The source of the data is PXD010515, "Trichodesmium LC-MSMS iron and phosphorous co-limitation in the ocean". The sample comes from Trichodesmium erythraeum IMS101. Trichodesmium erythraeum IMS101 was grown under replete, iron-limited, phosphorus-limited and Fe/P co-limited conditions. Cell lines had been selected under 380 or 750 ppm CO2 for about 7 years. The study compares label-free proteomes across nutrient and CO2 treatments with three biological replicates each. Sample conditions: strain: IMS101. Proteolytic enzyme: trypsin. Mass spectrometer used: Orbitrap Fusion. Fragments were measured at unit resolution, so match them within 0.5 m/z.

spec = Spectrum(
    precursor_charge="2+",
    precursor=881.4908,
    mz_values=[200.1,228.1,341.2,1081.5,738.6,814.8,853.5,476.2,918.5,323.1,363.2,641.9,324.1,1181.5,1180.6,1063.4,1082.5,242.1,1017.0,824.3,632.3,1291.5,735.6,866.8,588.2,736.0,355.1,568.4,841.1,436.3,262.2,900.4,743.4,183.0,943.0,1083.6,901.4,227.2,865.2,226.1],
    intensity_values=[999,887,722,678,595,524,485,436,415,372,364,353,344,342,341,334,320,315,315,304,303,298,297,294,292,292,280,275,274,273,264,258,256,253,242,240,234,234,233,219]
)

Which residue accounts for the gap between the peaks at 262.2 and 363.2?
The spacing of 101.0 matches threonine (T), whose residue mass is 101.0.

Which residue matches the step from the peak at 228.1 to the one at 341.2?
The two peaks differ by 113.1; this matches leucine or isoleucine (L/I), residue mass 113.1.

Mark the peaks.
y2 262.2, y3 363.2, y4 476.2, y6 632.3, y9 918.5, y10 1081.5, y11 1180.6, b2 228.1, b3 341.2, y7-NH3 743.4, y9-H2O 900.4, y12-NH3 1291.5, b3-H2O 323.1, b4-H2O 436.3, a2 200.1, y10 iso1 1082.5

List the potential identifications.
1) QVLLQVYGTQGVLTDK	99%

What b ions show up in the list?
b2 and b3.